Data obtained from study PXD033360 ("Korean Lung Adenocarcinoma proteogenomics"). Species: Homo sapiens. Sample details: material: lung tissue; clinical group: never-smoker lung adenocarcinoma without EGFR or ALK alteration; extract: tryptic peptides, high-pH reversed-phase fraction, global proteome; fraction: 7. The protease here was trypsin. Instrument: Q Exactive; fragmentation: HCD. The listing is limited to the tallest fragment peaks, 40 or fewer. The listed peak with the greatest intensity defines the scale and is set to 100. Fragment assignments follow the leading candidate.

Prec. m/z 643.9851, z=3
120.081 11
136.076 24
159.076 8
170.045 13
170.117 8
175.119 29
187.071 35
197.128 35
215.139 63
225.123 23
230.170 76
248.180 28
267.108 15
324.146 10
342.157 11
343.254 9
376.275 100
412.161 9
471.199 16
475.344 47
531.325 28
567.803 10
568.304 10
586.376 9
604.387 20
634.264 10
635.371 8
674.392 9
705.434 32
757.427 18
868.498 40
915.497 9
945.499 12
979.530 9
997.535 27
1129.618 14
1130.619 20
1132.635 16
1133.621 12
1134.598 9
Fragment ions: imm. F 120.08, imm. Y 136.08, internal GE-CO 159.08, internal GE 187.07, a2 215.14, b2-H2O 225.12, tag ion 230.17, internal HE 267.11, internal GFH 342.16, y1 376.28, internal GFHE 471.20, y2 475.34, y7^2 567.80, y7^2+i 568.30, y3-H2O 586.38, y3 604.39, y4 705.43, y5 868.50, y6-H2O 979.53, y6 997.54, y7 1134.60
Matches:
#1 ELGEYGFHEYTEVK(tmt) (0.99)
Modifications: a TMT 6/10/11-plex tag on K14; Theoretical neutral mass: 1928.9359 Da; Mass error: -1.3 ppm; Bonds covered: 7 of 13; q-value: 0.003; Protein match: Aldehyde dehydrogenase 1A1 (ALDH1A1, P00352); Precursor neutral mass: 1928.933 Da; Residues the ladder does not order: E1-F7